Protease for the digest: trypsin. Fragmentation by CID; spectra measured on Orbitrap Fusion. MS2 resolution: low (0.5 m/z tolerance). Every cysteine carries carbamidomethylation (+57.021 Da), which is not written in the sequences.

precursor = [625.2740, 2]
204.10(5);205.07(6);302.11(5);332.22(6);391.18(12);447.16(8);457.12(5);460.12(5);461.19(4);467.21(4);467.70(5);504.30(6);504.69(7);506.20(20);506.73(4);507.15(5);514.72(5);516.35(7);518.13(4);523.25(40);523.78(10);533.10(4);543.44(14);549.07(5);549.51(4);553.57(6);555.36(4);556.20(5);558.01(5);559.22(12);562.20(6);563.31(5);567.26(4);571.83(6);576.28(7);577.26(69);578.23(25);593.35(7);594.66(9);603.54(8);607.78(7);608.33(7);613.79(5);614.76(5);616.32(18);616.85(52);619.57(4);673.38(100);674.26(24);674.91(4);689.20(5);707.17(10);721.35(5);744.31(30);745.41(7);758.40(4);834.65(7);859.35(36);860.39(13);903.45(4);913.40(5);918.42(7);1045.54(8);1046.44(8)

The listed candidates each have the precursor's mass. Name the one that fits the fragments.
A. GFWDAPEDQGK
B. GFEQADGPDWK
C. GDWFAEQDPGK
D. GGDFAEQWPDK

Answer A: GFWDAPEDQGK.

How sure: 0.99
Fragment ions: 204.10 -> y2 +GK; 332.22 -> y3 +Q; 447.16 -> y4 +D; 576.28 -> y5 +E; 673.38 -> y6 +P; 744.31 -> y7 +A; 859.35 -> y8 +D; 1045.54 -> y9 +W; 523.25 -> y9^2; 205.07 -> b2 +GF; 391.18 -> b3 +W; 506.20 -> b4 +D; 577.26 -> b5 +A; 918.42 -> b8 +PED; 1046.44 -> b9 +Q; 559.22 -> b5-H2O or y5-NH3; 616.32 -> p-H2O^2; 578.23 -> b5 isotope; 745.41 -> y7 isotope; 860.39 -> y8 isotope